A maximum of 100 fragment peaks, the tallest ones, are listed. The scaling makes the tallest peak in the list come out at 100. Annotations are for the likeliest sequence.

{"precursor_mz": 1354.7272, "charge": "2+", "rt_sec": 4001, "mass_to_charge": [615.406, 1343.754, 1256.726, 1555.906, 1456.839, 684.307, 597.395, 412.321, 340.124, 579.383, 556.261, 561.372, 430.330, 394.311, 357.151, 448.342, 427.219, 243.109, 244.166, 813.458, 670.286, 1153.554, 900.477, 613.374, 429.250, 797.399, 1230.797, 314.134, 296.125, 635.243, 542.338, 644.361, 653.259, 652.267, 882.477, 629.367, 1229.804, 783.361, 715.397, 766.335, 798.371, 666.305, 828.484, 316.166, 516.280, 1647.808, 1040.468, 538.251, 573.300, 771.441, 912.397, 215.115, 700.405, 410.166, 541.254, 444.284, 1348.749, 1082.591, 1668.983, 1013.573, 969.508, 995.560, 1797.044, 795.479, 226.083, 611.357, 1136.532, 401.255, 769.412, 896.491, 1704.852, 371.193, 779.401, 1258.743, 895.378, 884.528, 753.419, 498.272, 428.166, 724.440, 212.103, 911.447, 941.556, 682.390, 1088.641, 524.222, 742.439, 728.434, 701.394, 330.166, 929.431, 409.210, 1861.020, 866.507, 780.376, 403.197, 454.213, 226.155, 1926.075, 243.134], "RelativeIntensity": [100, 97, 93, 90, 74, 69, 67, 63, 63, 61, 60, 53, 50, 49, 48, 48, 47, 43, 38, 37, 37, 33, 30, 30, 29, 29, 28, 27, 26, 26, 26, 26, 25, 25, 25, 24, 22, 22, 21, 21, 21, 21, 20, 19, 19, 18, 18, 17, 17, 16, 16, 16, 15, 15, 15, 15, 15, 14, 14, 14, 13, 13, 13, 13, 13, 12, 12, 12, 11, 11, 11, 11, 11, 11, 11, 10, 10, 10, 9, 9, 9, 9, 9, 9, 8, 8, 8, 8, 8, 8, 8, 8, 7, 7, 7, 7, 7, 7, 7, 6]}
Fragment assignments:
y2 +PK 244.17
y4 +SL 444.28
y6 +AE 644.36
y7 +A 715.40
y8 +L 828.48
y9 +I 941.56
y10 +F 1088.64
y12 +PA 1256.73
y13 +S 1343.75
y14 +L 1456.84
y15 +V 1555.91
y16 +I 1668.98
y17 +Q 1797.04
y18 +E 1926.08
b2 +(cam)-NA 243.11
b3 +N 357.15
b4 +P 454.21
b6 +SE 670.29
b7 +L 783.36
b8 +E 912.40
b9 +Q 1040.47
b10 +I 1153.55
y2-H2O 226.16
b2-NH3 226.08
b3-NH3 340.12
b6-H2O 652.27
b6-NH3 653.26
b7-NH3 766.34
b8-NH3 895.38
b10-NH3 1136.53
a2 215.12
int(PSE-H2O) 296.13
int(PSE) 314.13
int(PAF) 316.17
int(SEL) 330.17
int(LEQ) 371.19
int(SPAF) 403.20
int(PSEL) 427.22
int(PAFI) 429.25
int(PSELE) 556.26
int(PAFILA) 613.37
Best candidate: (cam)-NANPSELEQIVLSPAFILAAESLPK
Conf.: tentative, 45%

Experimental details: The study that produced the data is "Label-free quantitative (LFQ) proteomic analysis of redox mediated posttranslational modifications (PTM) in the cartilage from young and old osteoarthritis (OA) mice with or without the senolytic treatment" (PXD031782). Derived from Mus musculus. The study asks whether intra-articular senolytic treatment (UBX0101, a p53/MDM2 interaction inhibitor) changes oxidative post-translational modifications (advanced glycation and lipoxidation end products) and protein abundance in knee joint cartilage of young and aged mice with surgically induced osteoarthritis. Young (10 week) and aged (19 month) male mice received anterior cruciate ligament transection and then vehicle or UBX0101 injections, and cartilage proteins were analysed by label-free proteomics. Cartilage digested with hyaluronidase and collagenase, sequential 1 M NaCl then guanidine HCl extraction, SDS-PAGE and trypsin digestion; label-free LC-MS/MS on Q Exactive HF with open search for oxidative PTMs. The sample: strain: C57BL/6; material: knee joint cartilage; health: osteoarthritis (anterior cruciate ligament transection). Proteolysis: trypsin. The experiment used Q Exactive HF as its mass spectrometer.